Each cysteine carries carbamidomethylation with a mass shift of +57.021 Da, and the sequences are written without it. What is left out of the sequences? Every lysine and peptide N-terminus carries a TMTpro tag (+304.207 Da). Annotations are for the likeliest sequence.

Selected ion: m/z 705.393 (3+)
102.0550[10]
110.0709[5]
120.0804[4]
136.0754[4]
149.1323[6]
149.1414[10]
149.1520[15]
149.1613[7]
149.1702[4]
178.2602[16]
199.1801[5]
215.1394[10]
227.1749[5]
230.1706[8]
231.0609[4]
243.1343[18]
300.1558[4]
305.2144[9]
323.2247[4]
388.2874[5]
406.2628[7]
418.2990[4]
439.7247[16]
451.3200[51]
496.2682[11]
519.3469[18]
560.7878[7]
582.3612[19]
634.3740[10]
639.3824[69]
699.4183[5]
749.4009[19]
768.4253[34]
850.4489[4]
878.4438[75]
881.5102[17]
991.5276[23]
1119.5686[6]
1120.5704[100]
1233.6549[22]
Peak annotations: 102.06 -> Imm-E, 199.18 -> int II-CO, 215.14 -> int EL-CO, 227.17 -> int II, 231.06 -> int N[Deamidated]D, 243.13 -> int EL, 300.16 -> int IEG, 305.21 -> whole tag, 406.26 -> b1, 451.32 -> y1, 519.35 -> b2, 582.36 -> y2, 634.37 -> b3, 639.38 -> y3, 749.40 -> b4, 768.43 -> y4, 850.45 -> a5, 878.44 -> b5, 881.51 -> y5, 991.53 -> b6, 1120.57 -> b7, 1233.65 -> b8
Candidate peptides:
1. TLN[Deamidated]DELEIIEGMK (99%)
PTMs: deamidation on N3; Bond coverage: 12 of 12; Protein's organism: Mus musculus; Order not fixed by the main ion series: none

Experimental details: Species sampled: Mus musculus. Experimental condition: material: heart. The digest was prepared with trypsin. Fragmentation was carried out by HCD, with Orbitrap Fusion Lumos as the instrument.